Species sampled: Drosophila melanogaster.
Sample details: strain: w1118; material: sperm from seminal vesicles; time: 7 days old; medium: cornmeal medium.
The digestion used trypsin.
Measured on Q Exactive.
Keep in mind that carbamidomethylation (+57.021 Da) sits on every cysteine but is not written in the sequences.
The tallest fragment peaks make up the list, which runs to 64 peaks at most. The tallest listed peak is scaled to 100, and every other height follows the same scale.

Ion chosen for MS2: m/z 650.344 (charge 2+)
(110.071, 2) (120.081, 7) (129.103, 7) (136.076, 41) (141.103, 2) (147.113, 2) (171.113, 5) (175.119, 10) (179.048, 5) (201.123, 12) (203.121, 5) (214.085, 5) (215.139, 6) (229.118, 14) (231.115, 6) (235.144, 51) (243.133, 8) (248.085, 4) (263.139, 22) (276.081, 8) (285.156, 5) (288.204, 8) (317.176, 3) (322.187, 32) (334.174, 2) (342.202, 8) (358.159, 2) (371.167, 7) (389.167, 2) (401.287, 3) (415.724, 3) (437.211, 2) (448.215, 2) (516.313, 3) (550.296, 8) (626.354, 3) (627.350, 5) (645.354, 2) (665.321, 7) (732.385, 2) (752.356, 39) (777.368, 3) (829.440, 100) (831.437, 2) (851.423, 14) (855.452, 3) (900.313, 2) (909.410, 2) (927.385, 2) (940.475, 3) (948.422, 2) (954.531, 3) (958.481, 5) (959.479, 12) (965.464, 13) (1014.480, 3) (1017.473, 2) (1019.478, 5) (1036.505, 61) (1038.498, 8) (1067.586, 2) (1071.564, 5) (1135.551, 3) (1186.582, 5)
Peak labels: y1 +R (175.119); y2 +I (288.204); y3 +I (401.287); y4 +D (516.313); y5 +E (645.354); y6 +S (732.385); y7 +P (829.440); y8 +E (958.481); y9 +I (1071.564); y10 +D (1186.582); b2 +ID (229.118); b3 +I (342.202); y5-H2O (627.350); y8-H2O (940.475); a2 (201.123); int. DIE (358.159)
Top hit: IDIEPSEDIIR, 99%
Modified residues: none; Elemental formula: C56H94N14O21; Theoretical neutral mass: 1298.6718 Da; Share of listed intensity explained: 30%; Bond coverage: 10 of 10; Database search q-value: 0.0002; Observed mass: 1298.673 Da; Order not shown by the fragments: none
Probably mixed in: YVANVSDLDFR [z=2] - b2 (263.139); y2 (322.187); b3 (334.174); y3 (437.211); b4 (448.215); y4 (550.296); y5 (665.321); y6 (752.356); y7 (851.423); y8 (965.464); y9 (1036.505)